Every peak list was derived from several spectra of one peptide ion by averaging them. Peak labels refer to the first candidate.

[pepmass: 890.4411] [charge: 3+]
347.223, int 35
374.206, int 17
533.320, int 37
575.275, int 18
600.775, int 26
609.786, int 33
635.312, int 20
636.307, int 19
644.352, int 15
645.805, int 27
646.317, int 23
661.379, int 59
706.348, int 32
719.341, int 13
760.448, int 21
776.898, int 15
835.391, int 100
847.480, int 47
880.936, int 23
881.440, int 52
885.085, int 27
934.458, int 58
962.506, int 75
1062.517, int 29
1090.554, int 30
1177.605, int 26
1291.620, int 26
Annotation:
y3+ +TVK	347.223
y5+ +SV	533.320
y6+ +Q	661.379
y7+ +V	760.448
y8+ +S	847.480
y9+ +D	962.506
y10+ +Q	1090.554
y11+ +S	1177.605
y12+ +N	1291.620
y12++	646.317
b3+ +LLM(ox)	374.206
b6+ +GGF	635.312
b7+ +A	706.348
b8+ +E	835.391
b9+ +V	934.458
b10+ +Q	1062.517
y6-NH3+	644.352
Peptide matches: {"LLM(ox)GGFAEVQSSAANSQDSVQSVTVK": "99%"}
Mods: oxidation on M3
Formula: C112H185N31O42S
Cleavages seen: 15 of 25

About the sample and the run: Sample species: Zea mays. Tandem mass spectra were obtained by CID.